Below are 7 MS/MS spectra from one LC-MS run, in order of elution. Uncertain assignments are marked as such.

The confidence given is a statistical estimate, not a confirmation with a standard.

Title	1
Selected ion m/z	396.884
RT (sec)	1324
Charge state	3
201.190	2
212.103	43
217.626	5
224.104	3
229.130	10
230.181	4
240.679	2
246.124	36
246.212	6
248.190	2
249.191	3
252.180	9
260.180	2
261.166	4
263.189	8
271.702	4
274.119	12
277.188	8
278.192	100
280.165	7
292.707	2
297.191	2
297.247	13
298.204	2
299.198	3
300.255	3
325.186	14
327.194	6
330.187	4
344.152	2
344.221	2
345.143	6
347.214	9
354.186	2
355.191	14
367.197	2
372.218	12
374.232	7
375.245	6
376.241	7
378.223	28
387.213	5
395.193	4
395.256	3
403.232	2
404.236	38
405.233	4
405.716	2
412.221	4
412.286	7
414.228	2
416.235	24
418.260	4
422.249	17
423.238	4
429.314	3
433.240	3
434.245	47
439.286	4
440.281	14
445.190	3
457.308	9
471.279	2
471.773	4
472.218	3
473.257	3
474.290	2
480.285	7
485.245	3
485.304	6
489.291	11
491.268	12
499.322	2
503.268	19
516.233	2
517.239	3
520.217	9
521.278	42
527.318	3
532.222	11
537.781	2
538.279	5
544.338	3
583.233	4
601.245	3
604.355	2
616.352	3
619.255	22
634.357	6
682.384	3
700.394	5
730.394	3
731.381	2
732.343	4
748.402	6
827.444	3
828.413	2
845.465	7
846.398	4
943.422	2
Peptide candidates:
1) IK(+4)PNLSSS(ph)PR(+6), 0.99
Interpreted peaks: 217.626 (y4-98^2) | 246.212 (b2) | 260.180 (y2-18) | 261.166 (y2-17) | 277.188 (b5-17^2) | 278.192 (y2) | 325.186 (internal PNL) | 344.221 (internal K(+4)PN) | 347.214 (y3-98) | 412.221 (internal PNLS) | 429.314 (a4) | 434.245 (y4-98) | 440.281 (b4-17) | 445.190 (y3) | 457.308 (b4) | 472.218 (y8^2) | 489.291 (y9-98^2) | 521.278 (y5-98) | 532.222 (y4) | 538.279 (y9^2) | 601.245 (y5-18) | 619.255 (y5) | 634.357 (y6-98) | 732.343 (y6) | 748.402 (y7-98) | 845.465 (y8-98)

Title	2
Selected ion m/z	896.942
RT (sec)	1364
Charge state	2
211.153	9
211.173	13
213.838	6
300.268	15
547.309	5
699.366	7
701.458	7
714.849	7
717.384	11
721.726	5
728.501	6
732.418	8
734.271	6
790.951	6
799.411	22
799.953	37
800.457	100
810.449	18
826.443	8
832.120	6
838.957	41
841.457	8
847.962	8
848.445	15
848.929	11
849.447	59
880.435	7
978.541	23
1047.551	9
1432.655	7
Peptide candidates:
1) K(+4)EVDATS(ph)PAPSTSSTVK(+4), 0.70
2) K(+4)EVDAT(ph)SPAPSTSSTVK(+4), 0.05
Same sequence; the site is what is uncertain.
Interpreted peaks for the leading candidate: 547.309 (b5) | 717.384 (b7-98) | 810.449 (y8) | 847.962 (prec-98^2) | 978.541 (y10) | 1047.551 (y11-98) | 1432.655 (y14)

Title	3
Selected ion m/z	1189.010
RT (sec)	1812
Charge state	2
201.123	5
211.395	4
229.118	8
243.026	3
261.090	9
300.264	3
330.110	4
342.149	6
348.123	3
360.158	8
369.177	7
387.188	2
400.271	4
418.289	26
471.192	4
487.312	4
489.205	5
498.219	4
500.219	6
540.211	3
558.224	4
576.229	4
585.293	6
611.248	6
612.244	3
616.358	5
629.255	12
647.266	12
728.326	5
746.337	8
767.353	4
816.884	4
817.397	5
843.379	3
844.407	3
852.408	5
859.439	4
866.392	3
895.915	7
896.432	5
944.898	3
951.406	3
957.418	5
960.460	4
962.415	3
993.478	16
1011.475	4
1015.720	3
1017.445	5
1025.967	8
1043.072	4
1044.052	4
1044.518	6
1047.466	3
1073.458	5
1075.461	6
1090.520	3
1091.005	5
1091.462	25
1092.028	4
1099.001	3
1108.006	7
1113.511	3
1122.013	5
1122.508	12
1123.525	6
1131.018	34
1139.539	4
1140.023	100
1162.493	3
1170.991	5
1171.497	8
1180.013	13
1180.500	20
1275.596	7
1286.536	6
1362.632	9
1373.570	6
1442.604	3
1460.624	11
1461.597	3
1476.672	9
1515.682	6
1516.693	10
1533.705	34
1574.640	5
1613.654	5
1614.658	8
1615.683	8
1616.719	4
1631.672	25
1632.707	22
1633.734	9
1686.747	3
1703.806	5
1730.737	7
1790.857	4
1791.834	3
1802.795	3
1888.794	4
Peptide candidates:
1) EVM(ox)ES(ph)AVGNSSGSGQNEESPRK with an M+2 precursor, 0.90
Interpreted peaks: 201.123 (a2) | 229.118 (b2) | 400.271 (y3) | 616.358 (y5) | 767.353 (y15^2) | 816.884 (y16^2) | 852.408 (y17^2) | 859.439 (y7) | 1044.518 (y9) | 1113.511 (y10-18) | 1275.596 (y12) | 1362.632 (y13) | 1476.672 (y14) | 1515.682 (y15-18) | 1516.693 (y15-17) | 1533.705 (y15) | 1686.747 (y17-17) | 1703.806 (y17)

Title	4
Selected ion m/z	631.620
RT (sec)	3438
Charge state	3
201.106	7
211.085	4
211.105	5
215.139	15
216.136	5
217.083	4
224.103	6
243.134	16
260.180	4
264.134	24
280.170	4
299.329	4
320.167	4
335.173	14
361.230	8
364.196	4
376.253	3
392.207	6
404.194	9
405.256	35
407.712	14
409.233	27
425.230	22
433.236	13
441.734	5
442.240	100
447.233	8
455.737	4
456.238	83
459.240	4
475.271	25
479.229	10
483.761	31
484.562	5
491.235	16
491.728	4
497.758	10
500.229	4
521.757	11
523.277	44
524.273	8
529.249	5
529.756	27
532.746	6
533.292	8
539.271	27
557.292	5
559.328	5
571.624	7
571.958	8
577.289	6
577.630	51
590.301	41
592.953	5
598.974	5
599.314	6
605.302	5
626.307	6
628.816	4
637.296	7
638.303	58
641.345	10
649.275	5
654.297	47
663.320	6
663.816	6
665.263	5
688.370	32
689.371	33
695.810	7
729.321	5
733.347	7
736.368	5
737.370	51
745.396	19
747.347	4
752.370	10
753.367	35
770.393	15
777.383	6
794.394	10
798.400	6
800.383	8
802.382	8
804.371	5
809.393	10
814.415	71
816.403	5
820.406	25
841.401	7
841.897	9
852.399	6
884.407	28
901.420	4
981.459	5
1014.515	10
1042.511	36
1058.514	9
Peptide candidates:
1) IER(+6)PGEGS(ph)PM(ox)VDNPMR(+6), 0.85
2) IER(+6)PGEGS(ph)PMVDNPM(ox)R(+6), 0.15
Same sequence; the site is what is uncertain.
Interpreted peaks for the leading candidate: 215.139 (a2) | 243.134 (b2) | 280.170 (b5^2) | 364.196 (b7-18^2) | 392.207 (y3-17) | 405.256 (b3) | 407.712 (b8-98^2) | 409.233 (y3) | 456.238 (b9-98^2) | 491.235 (y8^2) | 523.277 (y4) | 529.756 (b10-98^2) | 559.328 (b5) | 638.303 (y5) | 688.370 (b6) | 695.810 (y13-98^2) | 737.370 (y6) | 745.396 (b7) | 814.415 (b8-98) | 820.406 (y7-64) | 841.401 (y15-98^2) | 841.897 (y15-98^2 isotope) | 884.407 (y7) | 981.459 (y8) | 1058.514 (b10-98)

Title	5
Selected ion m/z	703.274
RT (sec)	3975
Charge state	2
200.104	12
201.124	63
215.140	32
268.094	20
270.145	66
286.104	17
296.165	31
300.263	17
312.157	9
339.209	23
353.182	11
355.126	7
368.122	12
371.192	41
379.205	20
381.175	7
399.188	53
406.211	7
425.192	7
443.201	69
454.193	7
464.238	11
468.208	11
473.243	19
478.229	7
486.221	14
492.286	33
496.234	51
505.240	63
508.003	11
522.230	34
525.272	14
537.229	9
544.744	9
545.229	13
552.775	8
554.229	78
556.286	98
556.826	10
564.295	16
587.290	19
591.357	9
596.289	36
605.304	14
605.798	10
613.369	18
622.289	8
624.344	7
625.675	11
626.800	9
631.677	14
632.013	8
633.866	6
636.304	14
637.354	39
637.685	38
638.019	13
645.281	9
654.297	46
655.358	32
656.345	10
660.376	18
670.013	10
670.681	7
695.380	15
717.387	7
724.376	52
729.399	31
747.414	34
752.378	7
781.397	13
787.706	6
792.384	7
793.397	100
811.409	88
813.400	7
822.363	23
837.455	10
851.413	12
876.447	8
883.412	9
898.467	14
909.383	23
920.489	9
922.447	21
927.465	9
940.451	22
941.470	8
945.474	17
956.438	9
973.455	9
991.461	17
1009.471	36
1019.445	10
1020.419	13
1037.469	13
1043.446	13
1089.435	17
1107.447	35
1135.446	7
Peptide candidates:
1) SLS(ph)ESS(ph)VIM(ox)DR(+6), 0.98
Interpreted peaks: 201.124 (b2) | 270.145 (b3-98) | 296.165 (y2) | 368.122 (b3) | 379.205 (y3-64) | 399.188 (b4-98) | 406.211 (y7-98^2) | 425.192 (y3-18) | 443.201 (y3) | 486.221 (b5-98) | 492.286 (y4-64) | 554.229 (y9-98^2) | 556.286 (y4) | 591.357 (y5-64) | 637.354 (y5-18) | 654.297 (prec-98^2) | 655.358 (y5) | 724.376 (y6-98) | 811.409 (y7-98) | 822.363 (y6) | 909.383 (y7) | 940.451 (y8-98) | 1020.419 (y8-18) | 1107.447 (y9-98)

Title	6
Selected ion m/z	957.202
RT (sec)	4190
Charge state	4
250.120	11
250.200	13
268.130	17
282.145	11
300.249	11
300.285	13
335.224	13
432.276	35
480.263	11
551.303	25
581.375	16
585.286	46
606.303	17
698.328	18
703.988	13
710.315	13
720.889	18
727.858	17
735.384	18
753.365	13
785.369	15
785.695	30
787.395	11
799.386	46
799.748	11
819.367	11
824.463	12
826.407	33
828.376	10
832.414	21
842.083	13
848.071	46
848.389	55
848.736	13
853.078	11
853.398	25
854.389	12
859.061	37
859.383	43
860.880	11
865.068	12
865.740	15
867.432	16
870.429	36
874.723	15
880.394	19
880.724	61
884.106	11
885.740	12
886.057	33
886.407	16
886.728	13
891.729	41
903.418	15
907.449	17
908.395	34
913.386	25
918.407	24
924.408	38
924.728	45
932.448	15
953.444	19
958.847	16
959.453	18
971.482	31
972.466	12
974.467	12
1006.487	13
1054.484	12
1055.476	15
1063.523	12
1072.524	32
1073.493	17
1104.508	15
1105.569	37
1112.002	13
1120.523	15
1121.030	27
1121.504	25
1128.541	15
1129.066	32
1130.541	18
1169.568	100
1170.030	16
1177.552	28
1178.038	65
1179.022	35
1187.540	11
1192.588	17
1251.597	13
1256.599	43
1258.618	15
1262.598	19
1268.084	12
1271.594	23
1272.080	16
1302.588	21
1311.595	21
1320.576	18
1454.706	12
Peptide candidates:
1) QHS(ph)NPGHAGPFPVVSVHNTTINPTSPTTATM(ox)ANANR(+6), 0.40
2) QHSNPGHAGPFPVVS(ph)VHNTTINPTSPTTATM(ox)ANANR(+6), 0.30
3) QHSNPGHAGPFPVVSVHNT(ph)TINPTSPTTATM(ox)ANANR(+6), 0.10
4) QHSNPGHAGPFPVVSVHNTT(ph)INPTSPTTATM(ox)ANANR(+6), 0.10
Same sequence; the site is what is uncertain.
Interpreted peaks for the leading candidate: 480.263 (y4) | 551.303 (y5) | 585.286 (y11^2) | 698.328 (y6) | 727.858 (y14^2) | 735.384 (y7-64) | 753.365 (b21^3) | 799.386 (y7) | 832.414 (y16-18^2) | 853.398 (y8-17) | 870.429 (y8) | 886.407 (b25^3) | 953.444 (y9-18) | 971.482 (y9) | 1054.484 (y10-18) | 1055.476 (y10-17) | 1072.524 (y10) | 1105.569 (y11-64) | 1120.523 (b21-18^2) | 1121.030 (b21-17^2) | 1169.568 (y11) | 1177.552 (b22-18^2) | 1178.038 (b22-17^2) | 1187.540 (y34^3) | 1251.597 (y24-17^2) | 1256.599 (y12) | 1454.706 (y14)

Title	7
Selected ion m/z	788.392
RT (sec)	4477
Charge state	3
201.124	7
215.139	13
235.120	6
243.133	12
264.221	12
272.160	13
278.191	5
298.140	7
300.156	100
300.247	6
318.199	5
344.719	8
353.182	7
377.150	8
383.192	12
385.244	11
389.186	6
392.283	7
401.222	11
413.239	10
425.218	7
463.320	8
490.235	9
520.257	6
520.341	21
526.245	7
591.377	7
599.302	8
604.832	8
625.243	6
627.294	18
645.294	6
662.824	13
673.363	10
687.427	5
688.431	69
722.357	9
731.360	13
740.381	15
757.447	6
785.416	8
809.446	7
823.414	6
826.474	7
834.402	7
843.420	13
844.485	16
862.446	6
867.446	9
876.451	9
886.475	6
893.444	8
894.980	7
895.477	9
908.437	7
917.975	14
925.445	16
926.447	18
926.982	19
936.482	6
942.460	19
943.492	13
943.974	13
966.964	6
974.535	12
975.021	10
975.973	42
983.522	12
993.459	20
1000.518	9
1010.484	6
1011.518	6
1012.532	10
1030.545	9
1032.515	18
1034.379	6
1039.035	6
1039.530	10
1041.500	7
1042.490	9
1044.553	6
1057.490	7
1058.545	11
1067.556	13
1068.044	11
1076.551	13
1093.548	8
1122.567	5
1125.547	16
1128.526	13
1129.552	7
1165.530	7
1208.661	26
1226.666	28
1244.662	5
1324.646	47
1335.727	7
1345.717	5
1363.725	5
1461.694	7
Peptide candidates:
1) LGELTM(ox)QLHPVADSS(ph)PAGAQIK(+4), 0.90
2) LGELTM(ox)QLHPVADS(ph)SPAGAQIK(+4), 0.10
Same sequence; the site is what is uncertain.
Interpreted peaks for the leading candidate: 215.139 (internal LT) | 235.120 (internal HP) | 243.133 (internal EL) | 264.221 (y2) | 272.160 (a3) | 300.156 (b3) | 344.719 (y7^2) | 377.150 (internal TM(ox)Q) | 383.192 (internal PVAD) | 385.244 (a4) | 389.186 (internal M(ox)QL) | 392.283 (y3) | 413.239 (b4) | 425.218 (internal PAGAQ) | 463.320 (y4) | 490.235 (internal LTM(ox)Q) | 520.341 (y5) | 526.245 (internal M(ox)QLH) | 591.377 (y6) | 662.824 (y13^2) | 688.431 (y7) | 722.357 (y14-18^2) | 731.360 (y14^2) | 757.447 (y8-98) | 843.420 (y16-17^2) | 844.485 (y9-98) | 876.451 (y17-98^2) | 893.444 (y17-64^2) | 925.445 (y17^2) | 926.982 (y18-98^2) | 942.460 (y9) | 943.974 (y18-64^2) | 966.964 (y18-18^2) | 975.973 (y18^2) | 983.522 (y19-98^2) | 1000.518 (y19-64^2) | 1030.545 (y11-98) | 1032.515 (y19^2) | 1039.530 (b9) | 1057.490 (y10) | 1076.551 (y21-98^2) | 1093.548 (y21-64^2) | 1125.547 (y21^2) | 1128.526 (y11) | 1226.666 (y13-98) | 1324.646 (y13) | 1363.725 (y14-98) | 1461.694 (y14)

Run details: The sample is from Homo sapiens. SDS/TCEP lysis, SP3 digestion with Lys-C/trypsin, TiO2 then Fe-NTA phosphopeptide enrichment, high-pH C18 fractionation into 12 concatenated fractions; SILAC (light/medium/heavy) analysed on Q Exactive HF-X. Recorded for this sample: strain: Jurkat (CD22BBz CAR clone) co-incubated with NALM6; material: cells; time: 15 min co-incubation; extract: phosphopeptides (TiO2 and Fe-NTA enrichment); fraction: high pH fraction 5. Cleavage enzyme: trypsin. Setup: Q Exactive HF-X, HCD.